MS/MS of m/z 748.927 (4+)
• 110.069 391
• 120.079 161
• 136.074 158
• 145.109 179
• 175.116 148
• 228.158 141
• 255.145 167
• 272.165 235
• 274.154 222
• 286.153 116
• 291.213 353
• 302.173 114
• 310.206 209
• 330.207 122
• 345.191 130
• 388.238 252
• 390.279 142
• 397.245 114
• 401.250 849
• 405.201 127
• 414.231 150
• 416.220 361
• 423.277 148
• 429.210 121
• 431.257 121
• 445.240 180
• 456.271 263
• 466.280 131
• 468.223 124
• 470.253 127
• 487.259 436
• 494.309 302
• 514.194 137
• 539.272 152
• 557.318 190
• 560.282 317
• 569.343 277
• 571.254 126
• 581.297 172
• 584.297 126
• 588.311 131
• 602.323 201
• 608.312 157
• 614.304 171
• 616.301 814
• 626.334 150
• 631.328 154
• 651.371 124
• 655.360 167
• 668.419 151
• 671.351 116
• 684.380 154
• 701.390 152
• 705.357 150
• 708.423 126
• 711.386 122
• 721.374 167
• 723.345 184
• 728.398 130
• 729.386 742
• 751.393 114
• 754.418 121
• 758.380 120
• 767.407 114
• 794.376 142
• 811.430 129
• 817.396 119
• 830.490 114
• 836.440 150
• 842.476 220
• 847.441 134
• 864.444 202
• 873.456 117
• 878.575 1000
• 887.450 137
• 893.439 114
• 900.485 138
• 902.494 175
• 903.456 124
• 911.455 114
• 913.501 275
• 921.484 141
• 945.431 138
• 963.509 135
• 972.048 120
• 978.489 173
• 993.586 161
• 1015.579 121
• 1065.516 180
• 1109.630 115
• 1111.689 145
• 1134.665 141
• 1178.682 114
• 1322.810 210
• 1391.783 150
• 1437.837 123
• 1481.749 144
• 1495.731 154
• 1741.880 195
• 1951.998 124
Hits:
1. [iTRAQ4plex]-EAAAELLAHSLAAYDGK[iTRAQ4plex]DPLVLAIPR (0.99)
PTMs: an iTRAQ 4-plex tag on the N-terminus and an iTRAQ 4-plex tag on K17
Monoisotopic mass: 2991.6637 Da
Intensity explained: 36%
Bonds covered: 16 of 25
Neutral mass: 2991.679 Da
Order not fixed by the main ion series: S10-Y14, P19-I24
Fragment matches: 110.069 is imm H, 136.074 is imm Y, 145.109 is cleaved tag, 175.116 is y1, 255.145 is y2-NH3, 272.165 is y2, 274.154 is b1, 345.191 is b2, 388.238 is a3, 416.220 is b3, 487.259 is b4, 608.312 is internal YDGK[iTRAQ4plex], 616.301 is b5, 701.390 is a6, 711.386 is b6-H2O, 729.386 is b6, 842.476 is b7, 864.444 is b16^2+, 878.575 is y8, 913.501 is b8, 972.048 is y17^2+, 993.586 is y9, 1322.810 is y11, 1437.837 is y12

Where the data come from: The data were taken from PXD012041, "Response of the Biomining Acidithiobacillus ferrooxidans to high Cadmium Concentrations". Organism: Acidithiobacillus ferrooxidans ATCC 53993. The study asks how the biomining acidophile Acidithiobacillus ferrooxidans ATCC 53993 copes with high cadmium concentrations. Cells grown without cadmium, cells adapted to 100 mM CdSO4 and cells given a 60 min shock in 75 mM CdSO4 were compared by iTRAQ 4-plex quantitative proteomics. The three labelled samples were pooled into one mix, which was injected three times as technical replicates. Sample details: strain: ATCC 53993; material: cells; itraq mix: control (114), adapted to 100 mM CdSO4 (115), 60 min shock in 75 mM CdSO4 (116). The protease used was trypsin. Acquired on TripleTOF 5600.